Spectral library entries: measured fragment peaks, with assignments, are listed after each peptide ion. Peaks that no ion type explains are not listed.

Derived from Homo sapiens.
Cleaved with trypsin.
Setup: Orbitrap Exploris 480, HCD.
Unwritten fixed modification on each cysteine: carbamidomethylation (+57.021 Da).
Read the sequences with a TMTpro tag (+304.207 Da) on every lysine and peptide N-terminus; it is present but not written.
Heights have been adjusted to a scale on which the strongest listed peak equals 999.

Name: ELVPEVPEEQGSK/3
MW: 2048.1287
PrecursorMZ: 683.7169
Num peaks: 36
199.108 356 internal-PE-CO
227.102 669 internal-PE
240.098 47 internal-EQ-H2O
241.082 41 internal-EE-H2O
258.108 27 internal-EQ
259.092 24 internal-EE
305.214 97 tag ion
326.171 65 internal-VPE
353.214 44 y4-H2O(2+)
356.145 207 internal-PEE
406.262 37 a1
434.257 308 b1
451.320 239 y1
484.203 71 internal-PEEQ
519.346 68 a2
530.783 31 y7-H2O(2+)
538.352 170 y2
539.788 69 y7(2+)
547.341 597 b2
577.363 28 y3-H2O
595.373 449 y3
618.414 134 a3
646.409 999 b3
705.423 27 y4-H2O
706.404 86 y4-NH3
723.432 134 y4
743.461 19 b4
834.462 39 y5-H2O
844.509 55 a5
852.474 93 y5
872.504 396 b5
943.579 34 a6
963.506 25 y6-H2O
971.573 108 b6
981.516 43 y6
1078.570 91 y7
Chance of being right: 0.99

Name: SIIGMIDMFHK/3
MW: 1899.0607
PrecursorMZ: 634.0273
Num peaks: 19
110.071 999 imm. H
120.081 532 imm. F
294.693 527 y2(2+)
305.214 349 tag ion
368.228 71 y3(2+)
392.246 260 b1
417.180 66 internal-GMID
451.320 990 y1
477.335 101 a2
487.319 66 b2-H2O
505.330 456 b2
618.414 275 b3
675.436 798 b4
735.447 147 y3
778.482 87 a5
806.476 414 b5
981.512 73 y5
1034.586 429 b7
1165.626 66 b8
Chance of being right: 0.99